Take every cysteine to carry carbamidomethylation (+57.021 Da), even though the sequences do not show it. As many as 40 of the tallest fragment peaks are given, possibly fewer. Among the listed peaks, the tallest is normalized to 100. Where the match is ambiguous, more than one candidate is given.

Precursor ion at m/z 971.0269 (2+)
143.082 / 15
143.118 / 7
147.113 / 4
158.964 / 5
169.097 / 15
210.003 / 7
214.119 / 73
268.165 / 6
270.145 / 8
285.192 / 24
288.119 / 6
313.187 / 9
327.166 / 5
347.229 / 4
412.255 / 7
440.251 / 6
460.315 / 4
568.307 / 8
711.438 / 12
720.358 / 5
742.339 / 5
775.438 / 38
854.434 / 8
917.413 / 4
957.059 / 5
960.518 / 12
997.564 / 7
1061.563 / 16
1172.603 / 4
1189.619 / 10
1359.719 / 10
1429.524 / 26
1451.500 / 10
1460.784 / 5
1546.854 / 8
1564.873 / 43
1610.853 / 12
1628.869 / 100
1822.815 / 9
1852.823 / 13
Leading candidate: AAAVPATGLQTGQPAM[Oxidation]ITVK (99%)
Formula: C84H145N23O27S; Calculated monoisotopic mass: 1940.0401 Da; Cleavages seen: 12 of 19; Organism: Nitrososphaera viennensis; Order taken from the database: P5-A6, G8-L9, G12-Q13, P14-M16, T18-V19
Fragment assignments: 143.082 b2; 147.113 y1; 169.097 int. PA; 214.119 b3; 268.165 int. AVP; 270.145 int. PAT; 285.192 a4; 313.187 b4; 327.166 int. PATG; 347.229 y3; 440.251 int. PATGL; 460.315 y4; 568.307 int. PATGLQ; 711.438 y7-CH4SO; 775.438 y7; 960.518 y9; 997.564 y10-CH4SO; 1061.563 y10; 1172.603 y11-NH3; 1189.619 y11; 1359.719 y13; 1460.784 y14; 1564.873 y16-CH4SO; 1610.853 y16-H2O; 1628.869 y16

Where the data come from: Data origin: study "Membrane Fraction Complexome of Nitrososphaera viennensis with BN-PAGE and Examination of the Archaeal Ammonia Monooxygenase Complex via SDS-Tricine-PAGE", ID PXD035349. The sample is from Nitrososphaera viennensis EN76. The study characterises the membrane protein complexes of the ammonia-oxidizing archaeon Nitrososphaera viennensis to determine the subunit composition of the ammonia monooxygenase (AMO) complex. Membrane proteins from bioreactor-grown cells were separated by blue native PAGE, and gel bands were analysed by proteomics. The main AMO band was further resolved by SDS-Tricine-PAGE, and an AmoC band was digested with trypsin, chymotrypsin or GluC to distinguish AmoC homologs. Membrane fractions were isolated by ultracentrifugation, solubilised with DDM and separated by 3-12% BN-PAGE or 15% SDS-Tricine-PAGE. Gel bands were reduced, alkylated and digested with trypsin, chymotrypsin or GluC, then desalted on C18 StageTips. Analysis by nanoLC-MS/MS on a Q Exactive HF-X with HCD. Recorded for this sample: strain: EN76; material: membrane fraction; medium: freshwater medium with ammonium chloride and pyruvate; setting: continuous bioreactor culture; extract: n-dodecyl-beta-D-maltoside solubilised membrane proteins, gel bands. Digested with trypsin. The peak lists were processed by MaxQuant, which moves fragments of known charge to their 1+ m/z.